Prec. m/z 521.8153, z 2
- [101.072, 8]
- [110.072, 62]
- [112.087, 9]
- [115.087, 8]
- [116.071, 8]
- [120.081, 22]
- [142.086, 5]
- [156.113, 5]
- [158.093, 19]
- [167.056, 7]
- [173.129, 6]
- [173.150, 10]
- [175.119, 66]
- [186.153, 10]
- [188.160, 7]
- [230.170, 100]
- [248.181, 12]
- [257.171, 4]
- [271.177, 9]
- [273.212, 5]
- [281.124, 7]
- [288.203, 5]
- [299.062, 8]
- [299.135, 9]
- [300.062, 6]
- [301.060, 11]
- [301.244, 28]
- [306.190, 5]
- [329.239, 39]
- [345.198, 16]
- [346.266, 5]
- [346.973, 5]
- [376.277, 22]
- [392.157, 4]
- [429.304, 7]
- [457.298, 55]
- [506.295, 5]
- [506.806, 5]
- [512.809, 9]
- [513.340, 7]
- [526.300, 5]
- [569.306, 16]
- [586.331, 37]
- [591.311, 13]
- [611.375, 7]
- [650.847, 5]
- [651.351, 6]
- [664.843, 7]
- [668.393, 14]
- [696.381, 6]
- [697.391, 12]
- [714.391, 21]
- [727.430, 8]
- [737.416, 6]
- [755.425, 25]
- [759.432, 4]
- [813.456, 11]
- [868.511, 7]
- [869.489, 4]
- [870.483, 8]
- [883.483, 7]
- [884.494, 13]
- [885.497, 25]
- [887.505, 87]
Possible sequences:
  [+229.1629]-VQPGGSLR - near certain, 99%
Modifications: a TMT 6/10/11-plex tag on the N-terminus
Elemental formula: C42[13C]4H80N13[15N]O13
Explained intensity: 51%
Bonds covered: 6 of 7
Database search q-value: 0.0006
Measured neutral mass: 1041.616 Da
Order not fixed by the main ion series: P3-G4
Labelled peaks: 101.072 -> imm(Q) | 112.087 -> imm(R-NH3) | 158.093 -> y_1-NH3 | 175.119 -> y_1 | 230.170 -> whole tag | 271.177 -> y_2-NH3 | 288.203 -> y_2 | 299.135 -> PGGS internal | 301.244 -> a_1 | 329.239 -> b_1 | 429.304 -> a_2 | 457.298 -> b_2 | 512.809 -> prec-H2O^2 | 569.306 -> y_6-NH3 | 586.331 -> y_6 | 611.375 -> b_4 | 668.393 -> b_5 | 696.381 -> y_7-H2O | 714.391 -> y_7 | 727.430 -> a_6 | 737.416 -> b_6-H2O | 755.425 -> b_6 | 868.511 -> b_7

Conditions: Taxon: Felis catus. Conditions of this sample: material: serum. Enzyme used for proteolysis: trypsin. Instrument = Q Exactive.